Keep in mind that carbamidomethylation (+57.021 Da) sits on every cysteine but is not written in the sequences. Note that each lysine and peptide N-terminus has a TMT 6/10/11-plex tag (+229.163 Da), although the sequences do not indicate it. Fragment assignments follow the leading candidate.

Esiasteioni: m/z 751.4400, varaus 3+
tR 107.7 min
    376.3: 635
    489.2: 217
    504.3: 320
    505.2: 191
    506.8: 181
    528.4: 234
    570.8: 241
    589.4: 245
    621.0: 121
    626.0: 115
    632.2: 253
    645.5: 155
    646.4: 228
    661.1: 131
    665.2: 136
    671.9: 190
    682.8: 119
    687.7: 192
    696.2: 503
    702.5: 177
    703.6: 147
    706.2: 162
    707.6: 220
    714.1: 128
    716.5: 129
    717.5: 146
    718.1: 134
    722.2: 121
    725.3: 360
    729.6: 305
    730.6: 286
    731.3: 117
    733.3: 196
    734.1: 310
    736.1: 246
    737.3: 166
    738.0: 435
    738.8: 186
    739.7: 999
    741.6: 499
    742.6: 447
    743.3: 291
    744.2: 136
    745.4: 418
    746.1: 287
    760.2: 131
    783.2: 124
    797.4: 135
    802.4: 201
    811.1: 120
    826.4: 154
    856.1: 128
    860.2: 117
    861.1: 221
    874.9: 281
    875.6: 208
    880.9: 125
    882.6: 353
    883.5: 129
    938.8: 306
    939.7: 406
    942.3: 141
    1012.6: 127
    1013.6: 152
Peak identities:
| m/z | ion |
|---|---|
| 376.3 | y1 +K |
| 504.3 | y2 +Q |
| 632.2 | y3 +Q |
| 589.4 | b8++ |
| 811.1 | b12++ |
| 874.9 | b13++ +Q |
| 938.8 | b14++ +Q |
| 738.0 | b11-H2O++ |
| 745.4 | p-H2O+++ |
Peptide: LEFLQLFGLTTQQQK, probable, 90%
PTMs: only the fixed ones | Formula: C99[13C]8H172N22[15N]2O28 | Monoisotopic mass: 2251.2982 Da | Precursor mass error: -0.0 ppm | Share of listed intensity explained: 20% | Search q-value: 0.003 | Neutral mass: 2251.298 Da

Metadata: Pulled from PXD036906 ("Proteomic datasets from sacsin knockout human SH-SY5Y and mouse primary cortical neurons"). Species of origin: Mus musculus. Digest: trypsin. The experiment used CID for fragmentation. MS2 resolution: low (0.5 m/z tolerance).